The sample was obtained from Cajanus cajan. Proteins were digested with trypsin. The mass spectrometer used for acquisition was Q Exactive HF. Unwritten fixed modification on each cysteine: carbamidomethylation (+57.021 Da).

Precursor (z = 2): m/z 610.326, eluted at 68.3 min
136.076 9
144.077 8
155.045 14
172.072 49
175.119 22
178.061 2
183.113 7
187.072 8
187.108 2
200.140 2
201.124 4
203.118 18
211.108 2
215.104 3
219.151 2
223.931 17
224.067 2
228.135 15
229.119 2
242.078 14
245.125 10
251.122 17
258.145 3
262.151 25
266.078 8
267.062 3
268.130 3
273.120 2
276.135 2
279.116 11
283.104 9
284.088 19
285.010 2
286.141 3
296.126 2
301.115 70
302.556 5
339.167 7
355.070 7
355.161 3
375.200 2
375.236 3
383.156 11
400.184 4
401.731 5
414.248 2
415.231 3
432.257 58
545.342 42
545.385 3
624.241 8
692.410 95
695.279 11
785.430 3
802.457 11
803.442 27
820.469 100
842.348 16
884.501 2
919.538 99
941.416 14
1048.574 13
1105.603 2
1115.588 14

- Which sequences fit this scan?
  NGEVQFIGLSR [secure]

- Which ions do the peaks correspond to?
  {"y1+": 175.119, "y2+": 262.151, "y3+": 375.236, "y4+": 432.257, "y5+": 545.342, "y6+": 692.410, "y7+": 820.469, "y8+": 919.538, "y9+": 1048.574, "y10+": 1105.603, "b2+": 172.072, "b3+": 301.115, "b4+": 400.184, "y2-NH3+": 245.125, "y4-H2O+": 414.248, "y4-NH3+": 415.231, "y7-H2O+": 802.457, "y7-NH3+": 803.442, "y7-H2O++": 401.731, "b2-NH3+": 155.045, "b3-H2O+": 283.104, "b3-NH3+": 284.088, "b4-NH3+": 383.156, "a2+": 144.077, "a3+": 273.120, "internal-LS-H2O": 183.113, "internal-GE": 187.072, "internal-VQ-CO": 200.140, "internal-LS": 201.124, "internal-EV-H2O": 211.108, "internal-VQ": 228.135, "internal-EV": 229.119, "internal-GLS": 258.145, "internal-GEV-H2O": 268.130, "internal-QF": 276.135, "internal-GEV": 286.141, "internal-VQF": 375.200}
Probably mixed in: FMVFACSDSR (2+, m/z 610.27): b2+ 279.116, y5+ 624.241, y6+ 695.279, y7+ 842.348, y8+ 941.416